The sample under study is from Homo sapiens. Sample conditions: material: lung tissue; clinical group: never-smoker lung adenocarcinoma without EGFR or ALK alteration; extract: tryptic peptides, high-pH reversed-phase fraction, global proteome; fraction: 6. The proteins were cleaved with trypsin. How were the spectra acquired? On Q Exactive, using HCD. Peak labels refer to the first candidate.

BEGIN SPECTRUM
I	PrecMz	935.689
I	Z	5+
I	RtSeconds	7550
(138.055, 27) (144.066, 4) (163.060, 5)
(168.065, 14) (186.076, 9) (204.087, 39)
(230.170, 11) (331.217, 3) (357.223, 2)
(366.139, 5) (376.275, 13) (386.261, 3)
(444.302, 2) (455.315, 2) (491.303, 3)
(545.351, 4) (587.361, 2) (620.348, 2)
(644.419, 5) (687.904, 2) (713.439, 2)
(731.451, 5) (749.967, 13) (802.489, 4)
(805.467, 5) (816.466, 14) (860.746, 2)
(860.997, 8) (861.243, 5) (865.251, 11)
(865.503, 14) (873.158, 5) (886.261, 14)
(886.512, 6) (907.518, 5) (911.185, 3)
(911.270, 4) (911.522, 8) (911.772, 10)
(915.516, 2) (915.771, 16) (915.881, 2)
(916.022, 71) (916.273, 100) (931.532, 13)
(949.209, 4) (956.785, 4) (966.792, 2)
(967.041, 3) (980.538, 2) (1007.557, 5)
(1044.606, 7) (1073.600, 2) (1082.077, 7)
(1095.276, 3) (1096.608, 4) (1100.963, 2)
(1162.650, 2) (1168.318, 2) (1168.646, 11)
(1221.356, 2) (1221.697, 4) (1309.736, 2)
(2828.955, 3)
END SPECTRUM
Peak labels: 376.28: y1 +K(tmt), 491.30: y2 +D, 620.35: y3 +E, 816.47: y5 +PV, 587.36: y6^2 +K(tmt), 687.90: y8^2 +NS, 980.54: y14^2, 805.47: y16^3 +PK(tmt), 331.22: b1 +(tmt)-T, 444.30: b2 +I, 545.35: b3 +T, 644.42: b4 +V, 731.45: b5 +S, 802.49: b6 +A, 931.53: b7 +E, 1044.61: b8 +L, 749.97: b10^2 +PK(tmt), 713.44: b5-H2O, 138.06: oxonium HexNAc fragment, 144.07: oxonium HexNAc fragment, 168.07: oxonium HexNAc-2H2O, 186.08: oxonium HexNAc-H2O, 204.09: oxonium HexNAc, 366.14: oxonium HexHexNAc, 865.25: Y0^4, 916.02: Y1^4, 966.79: Y2^4, 455.32: int PK(tmt), 230.17: tag ion, 865.50: Y0^4 iso1, 916.27: Y1^4 iso1, 967.04: Y2^4 iso1
Putative IDs:
1. (tmt)-TITVSAELPK(tmt)PSISSN(HexNAc2Hex5)NSK(tmt)PVEDK(tmt) (confidence 90%)
Mods: a TMT 6/10/11-plex tag on the N-terminus, a TMT 6/10/11-plex tag on K10, an N-glycan of composition HexNAc2Hex5 on N16, a TMT 6/10/11-plex tag on K19 and a TMT 6/10/11-plex tag on K24 | Bonds covered: 15 of 23 | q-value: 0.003 | Order taken from the database: P9-K10, P11-N16, N17-S18, P20-V21